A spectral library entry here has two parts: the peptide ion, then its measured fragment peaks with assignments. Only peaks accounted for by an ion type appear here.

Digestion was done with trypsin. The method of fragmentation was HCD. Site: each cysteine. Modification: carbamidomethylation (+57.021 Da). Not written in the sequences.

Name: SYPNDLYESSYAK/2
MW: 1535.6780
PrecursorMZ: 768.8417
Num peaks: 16
147.11 11 y(1)
201.12 14 y(2)-NH3
218.15 11 y(2)
223.11 100 a(2)
251.10 9 b(2)
327.13 52 PND internal
440.22 11 PNDL internal
555.28 33 y(5)
643.80 44 y(11)²⁺
684.32 49 y(6)
847.39 71 y(7)
960.47 28 y(8)
1075.50 39 y(9)
1189.54 41 y(10)
1286.58 31 y(11)
1287.59 39 y(11) 13C
Confidence: 0.90